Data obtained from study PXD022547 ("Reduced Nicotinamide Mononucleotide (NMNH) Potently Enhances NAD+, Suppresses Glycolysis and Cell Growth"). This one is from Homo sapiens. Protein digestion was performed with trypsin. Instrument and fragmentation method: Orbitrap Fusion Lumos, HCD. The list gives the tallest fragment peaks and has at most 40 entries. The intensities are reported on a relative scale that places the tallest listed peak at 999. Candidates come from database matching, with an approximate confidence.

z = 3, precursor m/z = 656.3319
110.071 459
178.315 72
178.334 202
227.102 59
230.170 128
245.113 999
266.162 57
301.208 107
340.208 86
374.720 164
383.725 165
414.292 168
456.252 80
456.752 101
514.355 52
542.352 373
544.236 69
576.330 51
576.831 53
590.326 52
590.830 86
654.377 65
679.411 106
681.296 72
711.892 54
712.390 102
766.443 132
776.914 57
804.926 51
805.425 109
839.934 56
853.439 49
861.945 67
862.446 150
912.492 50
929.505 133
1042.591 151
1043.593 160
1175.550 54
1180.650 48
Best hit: ALQHSYLHK[+229.1629]DEGNPE
Conf.: 0.75
Lower-ranked matches: anything else (confidence 0.25)
Observed mass: 1965.974 Da
Annotated peaks:
m/z 110.071: Imm-H
m/z 227.102: y2-H2O
m/z 230.170: cleaved tag
m/z 245.113: y2
m/z 654.377: b9²⁺
m/z 711.892: b10²⁺
m/z 804.926: b12²⁺
m/z 853.439: b13-NH3²⁺
m/z 861.945: b13²⁺